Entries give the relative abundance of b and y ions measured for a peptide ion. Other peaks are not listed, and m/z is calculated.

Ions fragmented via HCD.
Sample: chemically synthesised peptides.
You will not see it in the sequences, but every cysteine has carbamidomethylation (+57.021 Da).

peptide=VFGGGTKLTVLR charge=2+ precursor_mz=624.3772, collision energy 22
175.119 [12] [y(1)]
247.144 [16] [b(2)]
288.203 [2] [y(2)]
304.166 [3] [b(3)]
387.271 [3] [y(3)]
472.798 [13] [y(9)++]
488.319 [8] [y(4)]
501.309 [100] [y(10)++]
519.256 [5] [b(6)]
574.843 [81] [y(11)++]
601.403 [11] [y(5)]
647.351 [3] [b(7)]
729.498 [8] [y(6)]
760.435 [5] [b(8)]
830.546 [3] [y(7)]
887.567 [5] [y(8)]
944.589 [4] [y(9)]
960.551 [3] [b(10)]
1001.610 [43] [y(10)]
1073.635 [7] [b(11)]
1148.679 [3] [y(11)]

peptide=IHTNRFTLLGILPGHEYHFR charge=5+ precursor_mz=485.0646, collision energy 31
175.119 [4] [y(1)]
230.127 [1] [y(3)++]
251.150 [11] [b(2)]
311.658 [2] [y(4)++]
322.187 [6] [y(2)]
348.167 [22] [y(8)+++]
352.198 [1] [b(3)]
376.180 [1] [y(5)++]
385.209 [1] [b(6)++]
385.861 [1] [y(9)+++]
435.733 [17] [b(7)++]
444.709 [31] [y(6)++]
459.246 [6] [y(3)]
473.220 [25] [y(7)++]
480.258 [1] [y(12)+++]
492.275 [22] [b(8)++]
521.746 [100] [y(8)++]
548.817 [10] [b(9)++]
577.327 [65] [b(10)++]
622.310 [14] [y(4)]
633.870 [6] [b(11)++]
663.341 [2] [y(11)++]
724.388 [1] [y(18)+++]
751.352 [17] [y(5)]
769.410 [1] [b(6)]
870.458 [3] [b(7)]
888.411 [3] [y(6)]
945.433 [6] [y(7)]
983.542 [3] [b(8)]
1042.485 [2] [y(8)]
1096.626 [1] [b(9)]
1153.648 [15] [b(10)]
1266.732 [1] [b(11)]

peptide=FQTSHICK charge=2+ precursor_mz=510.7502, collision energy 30
147.113 [8] [y(1)]
276.134 [39] [b(2)]
279.147 [1] [y(4)++]
307.143 [22] [y(2)]
373.187 [3] [y(6)++]
377.182 [4] [b(3)]
420.228 [10] [y(3)]
437.216 [8] [y(7)++]
557.286 [10] [y(4)]
601.273 [5] [b(5)]
644.318 [19] [y(5)]
714.357 [5] [b(6)]
745.366 [100] [y(6)]
873.425 [9] [y(7)]
874.388 [7] [b(7)]

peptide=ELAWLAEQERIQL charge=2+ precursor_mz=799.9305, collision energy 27
132.102 [2] [y(1)]
243.134 [29] [b(2)]
260.160 [11] [y(2)]
314.171 [32] [b(3)]
373.245 [4] [y(3)]
500.250 [25] [b(4)]
529.346 [14] [y(4)]
550.309 [1] [y(9)++]
613.334 [13] [b(5)]
613.812 [5] [b(10)++]
643.349 [10] [y(10)++]
658.388 [14] [y(5)]
670.354 [2] [b(11)++]
678.867 [2] [y(11)++]
684.372 [7] [b(6)]
734.383 [3] [b(12)++]
786.447 [19] [y(6)]
813.414 [2] [b(7)]
915.489 [37] [y(7)]
941.473 [2] [b(8)]
986.527 [100] [y(8)]
1070.515 [1] [b(9)]
1099.611 [59] [y(9)]
1226.616 [9] [b(10)]
1285.690 [21] [y(10)]
1339.700 [16] [b(11)]
1356.727 [13] [y(11)]

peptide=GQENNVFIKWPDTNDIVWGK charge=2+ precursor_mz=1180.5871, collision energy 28
147.113 [3] [y(1)]
186.087 [3] [b(2)]
204.134 [21] [y(2)]
315.130 [2] [b(3)]
390.214 [100] [y(3)]
489.282 [37] [y(4)]
543.216 [12] [b(5)]
602.366 [20] [y(5)]
642.284 [32] [b(6)]
717.393 [3] [y(6)]
789.353 [14] [b(7)]
831.436 [2] [y(7)]
879.908 [6] [b(15)++]
902.437 [31] [b(8)]
932.484 [23] [y(8)]
936.450 [3] [b(16)++]
985.984 [3] [b(17)++]
1023.526 [7] [y(17)++]
1030.532 [10] [b(9)]
1047.510 [3] [y(9)]
1079.024 [7] [b(18)++]
1088.047 [7] [y(18)++]
1107.534 [5] [b(19)++]
1144.563 [80] [y(10)]
1216.611 [47] [b(10)]
1313.664 [3] [b(11)]
1330.643 [50] [y(11)]
1428.691 [7] [b(12)]
1458.738 [26] [y(12)]
1571.822 [6] [y(13)]
1718.890 [9] [y(14)]
1970.961 [2] [b(17)]

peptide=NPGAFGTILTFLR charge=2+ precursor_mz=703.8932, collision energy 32
175.119 [10] [y(1)]
212.103 [30] [b(2)]
269.124 [21] [b(3)]
288.203 [4] [y(2)]
340.162 [19] [b(4)]
435.271 [6] [y(3)]
487.230 [4] [b(5)]
536.319 [18] [y(4)]
646.872 [30] [y(12)++]
649.403 [29] [y(5)]
762.487 [26] [y(6)]
863.535 [20] [y(7)]
920.556 [100] [y(8)]
1067.625 [83] [y(9)]
1138.662 [41] [y(10)]
1195.683 [38] [y(11)]

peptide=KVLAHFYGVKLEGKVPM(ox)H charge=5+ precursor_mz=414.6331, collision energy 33
156.077 [100] [y(1)]
200.586 [17] [y(3)++]
228.171 [4] [b(2)]
250.120 [1] [y(4)++]
275.179 [7] [b(5)++]
303.112 [16] [y(2)]
314.168 [2] [y(5)++]
341.255 [2] [b(3)]
342.679 [7] [y(6)++]
348.713 [2] [b(6)++]
352.195 [1] [y(9)+++]
400.165 [86] [y(3)]
404.225 [1] [y(11)+++]
407.200 [3] [y(7)++]
412.292 [6] [b(4)]
430.245 [2] [b(7)++]
458.580 [2] [y(12)+++]
458.756 [7] [b(8)++]
463.742 [6] [y(8)++]
481.610 [2] [b(13)+++]
499.233 [9] [y(4)]
507.603 [1] [y(13)+++]
508.290 [2] [b(9)++]
527.789 [3] [y(9)++]
549.351 [12] [b(5)]
553.289 [4] [y(14)+++]
576.968 [3] [y(15)+++]
605.834 [4] [y(11)++]
614.663 [1] [y(16)+++]
684.350 [6] [y(6)]
687.366 [2] [y(12)++]
696.419 [2] [b(6)]
721.911 [5] [b(13)++]
760.900 [2] [y(13)++]
813.392 [3] [y(7)]
859.482 [1] [b(7)]
916.504 [3] [b(8)]
926.476 [2] [y(8)]
1015.572 [2] [b(9)]

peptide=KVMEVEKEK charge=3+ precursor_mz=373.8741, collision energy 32
147.113 [88] [y(1)]
276.155 [66] [y(2)]
359.211 [40] [b(3)]
404.250 [71] [y(3)]
533.293 [73] [y(4)]
632.361 [67] [y(5)]
761.404 [100] [y(6)]
892.444 [44] [y(7)]

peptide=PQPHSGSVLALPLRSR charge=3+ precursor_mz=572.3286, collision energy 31
175.119 [2] [y(1)]
226.119 [23] [b(2)]
262.151 [1] [y(2)]
314.698 [1] [y(5)++]
452.238 [1] [b(9)++]
584.862 [6] [y(11)++]
628.378 [24] [y(12)++]
628.389 [24] [y(5)]
696.907 [10] [y(13)++]
727.417 [1] [b(14)++]
741.473 [1] [y(6)]
745.434 [100] [y(14)++]
790.384 [1] [b(8)]
809.463 [2] [y(15)++]
812.510 [1] [y(7)]
925.594 [1] [y(8)]

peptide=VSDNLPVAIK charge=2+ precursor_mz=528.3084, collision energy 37
147.113 [23] [y(1)]
187.108 [22] [b(2)]
260.197 [15] [y(2)]
264.181 [1] [y(5)++]
302.135 [3] [b(3)]
320.723 [1] [y(6)++]
331.234 [34] [y(3)]
416.178 [4] [b(4)]
430.302 [6] [y(4)]
527.355 [100] [y(5)]
529.262 [3] [b(5)]
626.314 [3] [b(6)]
640.439 [11] [y(6)]
754.482 [12] [y(7)]
796.420 [1] [b(8)]
869.509 [16] [y(8)]
956.541 [25] [y(9)]

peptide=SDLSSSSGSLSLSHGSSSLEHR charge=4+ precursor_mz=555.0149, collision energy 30
175.119 [31] [y(1)]
203.066 [37] [b(2)]
312.178 [10] [y(2)]
316.150 [30] [b(3)]
403.182 [7] [b(4)]
441.220 [7] [y(3)]
505.244 [27] [y(9)++]
548.760 [28] [y(10)++]
605.302 [25] [y(11)++]
648.818 [100] [y(12)++]
672.331 [25] [y(20)+++]
705.360 [38] [y(13)++]
748.876 [33] [y(14)++]
777.387 [88] [y(15)++]
820.903 [86] [y(16)++]
864.419 [67] [y(17)++]
872.422 [24] [y(8)]
907.935 [9] [y(18)++]
1096.513 [7] [y(10)]